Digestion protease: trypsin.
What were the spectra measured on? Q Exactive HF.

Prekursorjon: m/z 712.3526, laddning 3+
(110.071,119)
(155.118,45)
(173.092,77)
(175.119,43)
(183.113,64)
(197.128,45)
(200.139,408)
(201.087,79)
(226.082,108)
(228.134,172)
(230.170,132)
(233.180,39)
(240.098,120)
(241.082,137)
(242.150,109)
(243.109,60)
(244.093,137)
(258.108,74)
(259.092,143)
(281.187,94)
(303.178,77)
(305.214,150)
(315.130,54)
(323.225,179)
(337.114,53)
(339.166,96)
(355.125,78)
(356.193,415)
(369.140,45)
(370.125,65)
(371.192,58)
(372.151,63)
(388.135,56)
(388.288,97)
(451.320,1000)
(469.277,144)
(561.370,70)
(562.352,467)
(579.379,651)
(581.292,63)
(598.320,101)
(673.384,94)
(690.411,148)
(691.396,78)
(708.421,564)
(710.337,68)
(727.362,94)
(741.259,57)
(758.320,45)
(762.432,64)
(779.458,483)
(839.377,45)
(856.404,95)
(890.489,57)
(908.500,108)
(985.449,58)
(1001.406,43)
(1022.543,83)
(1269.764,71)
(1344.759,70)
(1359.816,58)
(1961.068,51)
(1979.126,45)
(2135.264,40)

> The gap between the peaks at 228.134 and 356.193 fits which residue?
Difference 128.059, in line with glutamine (Q) (residue mass 128.059).

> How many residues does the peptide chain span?
Number of residues: 15.

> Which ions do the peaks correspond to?
451.320 y1
579.379 y2
708.421 y3
779.458 y4
908.500 y5
1022.543 y6
228.134 b2
356.193 b3
469.277 b4
598.320 b5
727.362 b6
856.404 b7
985.449 b8
561.370 y2-H2O
562.352 y2-NH3
690.411 y3-H2O
691.396 y3-NH3
762.432 y4-NH3
890.489 y5-H2O
339.166 b3-NH3
581.292 b5-NH3
710.337 b6-NH3
839.377 b7-NH3
200.139 a2
173.092 EA-CO internal
201.087 EA internal
226.082 NE-H2O internal
240.098 EQ-H2O internal
241.082 EE-H2O internal
242.150 LQ internal
243.109 QN internal
244.093 NE internal
258.108 EQ internal
259.092 EE internal
315.130 NEA internal
370.125 EEE-H2O internal
371.192 QLE internal
372.151 EQN internal
388.135 EEE internal
305.214 whole tag

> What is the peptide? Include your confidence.
NLQLEEEEQNEAEQK(tmtpro)
Chance of being right: 99%

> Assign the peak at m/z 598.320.
The ion observed at m/z 598.320 is b5. It represents the first 5 residues (NLQLE), charge 1+.

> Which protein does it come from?
Negative regulator of ubiquitin-like proteins 1 (Nub1, A0ABK0LZ87), residues 176 to 190.